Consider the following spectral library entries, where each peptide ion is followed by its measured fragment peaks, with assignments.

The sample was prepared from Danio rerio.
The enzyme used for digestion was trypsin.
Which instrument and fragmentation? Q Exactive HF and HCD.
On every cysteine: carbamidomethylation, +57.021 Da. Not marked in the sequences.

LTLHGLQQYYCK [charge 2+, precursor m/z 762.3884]
110.072 78 immonium H
120.081 22
129.103 41 y1-H2O
130.087 21 y1-NH3
131.118 12
133.043 19 immonium C(cam)
133.061 11
136.076 71 immonium Y
147.113 47 y1
173.129 15
175.118 12
185.129 34
187.144 20 a2
190.083 14
197.128 15 b2-H2O
201.124 19
215.139 19 b2
242.151 45 internal-LQ
251.149 16 internal-LH
276.134 16
298.213 18
301.419 13
301.450 13
307.143 76 y2
313.187 23
315.238 12
323.150 11
337.151 23
389.218 15
426.271 25
437.287 30 a4
446.226 29
447.196 14
460.258 13
465.209 25
465.283 26 b4
470.207 40 y3
522.300 14 b5
528.322 14
598.779 84 y9²⁺
604.319 17
604.840 12
633.265 14 y4
655.316 18 y10²⁺
655.823 21 y10²⁺ M+1
684.106 14
698.350 20
705.852 14 y11²⁺
710.938 21
727.364 11
753.367 14
754.382 12
797.348 24
889.385 15 y6
890.417 12
891.505 16 b8
892.493 12
981.422 13
1002.465 13 y7
1003.488 13
1054.582 18 b9
1059.494 100 y8
1196.559 23 y9
1217.614 18 b10
Confidence: 99%

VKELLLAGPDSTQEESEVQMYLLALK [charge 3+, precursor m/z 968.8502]
110.072 17
120.081 48
129.103 51 y1-H2O
136.076 39 immonium Y
147.113 41 y1
159.092 15
175.120 20
178.054 19
183.150 14
211.145 14 b2-NH3
212.104 15
215.139 15
242.150 17 internal-LAG
244.166 20
250.119 65
260.196 20 y2
261.089 21
261.123 16
278.114 89
301.444 27
331.234 26 y3
365.146 35
386.205 14
432.220 19
444.320 23 y4
557.405 20 y5
583.382 24 b5
632.339 21
696.463 29 b6
720.460 30 y6
767.500 40 b7
824.518 15 b8
847.092 16
851.507 39 y7
860.448 16
861.448 22
870.440 17
911.472 17
959.514 24
960.507 30
963.513 17
979.572 58 y8
1001.528 16
1058.545 15
1059.519 14
1073.571 17
1075.520 28
1078.626 41 y9
1140.584 39
1203.600 15
1207.665 26 y10
1221.621 18
1260.639 16
1270.141 33
1270.646 100
1294.716 55 y11
1295.690 33
1313.650 17
1314.159 58 b24-H2O²⁺
1315.678 19
1423.737 27 y12
1540.827 15
1552.794 14 y13
1553.796 16 y13 M+1
Confidence: 99%

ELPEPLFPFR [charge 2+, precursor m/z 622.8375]
110.072 7
112.112 4
120.081 34 immonium F
129.103 14
130.086 7
132.081 20
133.043 4
136.076 14
147.113 11
159.092 4
171.149 4
173.129 5
175.119 12 y1
183.150 42
184.073 6
185.166 10
187.087 15
187.145 4
197.129 8
199.108 29
199.142 4
201.124 5
211.145 30
213.160 7
215.139 36 a2
216.114 30
227.103 45
243.135 8 b2
244.109 28
258.145 5
259.183 10
261.159 4
263.139 13
296.197 7
301.433 4
322.177 4 b3-H2O
340.188 14 b3
388.727 32 y6²⁺
419.241 15 y3
436.188 16
453.273 9
492.766 5 y8-H2O²⁺
501.271 62
549.272 18
566.304 19 y4
627.359 7
662.355 22
668.343 4
679.391 7 y5
749.439 4
759.421 5 y6-NH3
773.384 6
776.447 100 y6
791.398 54
817.455 20
887.493 9
904.482 34
945.511 5
957.303 5
958.304 6
1001.537 51
1002.543 53 y8
1031.579 6
1047.511 4
Confidence: 99%

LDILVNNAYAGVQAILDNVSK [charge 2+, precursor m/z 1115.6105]
110.072 51
120.081 52
123.952 17
129.103 41 y1-H2O
136.076 26 immonium Y
147.113 28 y1
159.092 18
173.129 21
175.120 25
183.151 18
184.074 17
185.165 21 internal-LV-CO
199.181 18
201.124 17 a2
211.144 16
212.105 15
213.161 20 internal-LV
229.120 23 b2
245.131 17
301.443 17
342.203 100 b3
438.295 17
441.272 31 internal-DILV
447.262 25 y4
455.290 48 b4
535.291 20
554.361 20 b5
562.287 36 y5
675.367 64 y6
725.882 18
772.402 28
788.442 19
808.424 26
819.415 17
836.447 18 b8-NH3
859.484 25 y8
932.488 16
935.469 15
960.841 17
970.471 35
987.548 32 y9
999.524 20 b9-NH3
1000.529 24 b9-NH3 M+1
1039.879 17
1045.577 15
1075.536 19
1094.540 18
1098.579 24
1109.590 27
1109.930 20
1143.643 70 y11
1144.632 50
1202.676 24
1203.145 15
1214.683 69 y12
1310.682 20
1377.735 56 y13
1378.748 56 y13 M+1
1431.746 16 y14-NH3
1440.269 27
1440.758 68
1448.777 34 y14
1562.826 16 y15
1676.871 48 y16
Confidence: 99%